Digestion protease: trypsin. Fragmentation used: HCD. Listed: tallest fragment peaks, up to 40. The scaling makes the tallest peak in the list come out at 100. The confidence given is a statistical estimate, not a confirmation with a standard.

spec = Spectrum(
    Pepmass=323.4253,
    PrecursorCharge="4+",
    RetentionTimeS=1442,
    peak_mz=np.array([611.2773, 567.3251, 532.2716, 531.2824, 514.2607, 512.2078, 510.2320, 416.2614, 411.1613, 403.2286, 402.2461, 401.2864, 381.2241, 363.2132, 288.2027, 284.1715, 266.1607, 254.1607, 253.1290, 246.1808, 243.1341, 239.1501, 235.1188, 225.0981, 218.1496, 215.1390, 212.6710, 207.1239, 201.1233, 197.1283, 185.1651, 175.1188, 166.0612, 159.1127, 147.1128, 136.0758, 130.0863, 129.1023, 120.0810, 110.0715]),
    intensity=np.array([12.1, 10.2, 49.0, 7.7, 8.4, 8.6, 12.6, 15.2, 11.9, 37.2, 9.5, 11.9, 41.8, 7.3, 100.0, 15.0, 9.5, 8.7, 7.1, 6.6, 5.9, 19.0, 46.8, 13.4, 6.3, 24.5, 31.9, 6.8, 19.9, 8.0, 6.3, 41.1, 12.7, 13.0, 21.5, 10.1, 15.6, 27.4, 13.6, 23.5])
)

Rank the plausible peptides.
TSHGEVISVPHK, 0.99

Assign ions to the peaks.
110.0715 is imm. H, 129.1023 is y1-H2O+, 130.0863 is y1-NH3+, 147.1128 is y1+, 266.1607 is y2-H2O+, 284.1715 is y2+, 363.2132 is y3-H2O+, 381.2241 is y3+, 512.2078 is b5+, 567.3251 is y5+, 611.2773 is b6+

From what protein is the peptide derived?
Metaxin-1 (MTX1, Q13505, Homo sapiens), residues 207 to 218.

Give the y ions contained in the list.
y1, y2, y3 and y5.

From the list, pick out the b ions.
b5 and b6.